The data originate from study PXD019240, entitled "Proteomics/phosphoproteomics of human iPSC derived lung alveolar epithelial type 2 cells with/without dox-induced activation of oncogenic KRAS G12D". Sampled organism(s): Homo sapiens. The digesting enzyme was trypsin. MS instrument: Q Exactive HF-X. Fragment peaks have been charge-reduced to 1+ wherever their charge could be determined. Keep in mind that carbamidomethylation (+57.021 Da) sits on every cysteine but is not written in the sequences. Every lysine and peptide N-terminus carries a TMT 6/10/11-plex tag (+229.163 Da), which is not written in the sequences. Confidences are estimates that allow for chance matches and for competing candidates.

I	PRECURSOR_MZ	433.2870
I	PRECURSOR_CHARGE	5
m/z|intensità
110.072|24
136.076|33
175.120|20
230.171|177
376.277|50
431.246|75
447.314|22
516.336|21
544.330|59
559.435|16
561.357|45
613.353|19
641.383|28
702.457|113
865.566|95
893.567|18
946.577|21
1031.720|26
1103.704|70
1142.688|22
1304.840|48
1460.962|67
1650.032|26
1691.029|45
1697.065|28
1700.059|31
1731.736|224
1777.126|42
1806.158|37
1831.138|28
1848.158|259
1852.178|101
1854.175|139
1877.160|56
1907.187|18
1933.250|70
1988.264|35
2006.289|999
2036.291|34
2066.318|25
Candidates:
- KDKPLCKK (confidence 90%)
Modifications: only the fixed ones; Calculated mass: 2161.3995 Da; Bonds covered: 4 of 7; Protein match: PDZ and LIM domain protein 5 (PDLIM5, Q96HC4); Residues: 582-589; Protein's organism: Homo sapiens; Precursor neutral mass: 2161.399 Da; Residues whose order the peaks leave open: K1-D2, P4-L5, C6-K7
Peaks accounted for: [(230.171, "tag ion"), (376.277, "y1+"), (559.435, "a1+"), (702.457, "b2+"), (893.567, "y3+"), (1031.720, "a3+"), (1103.704, "y5+"), (1460.962, "y6+")]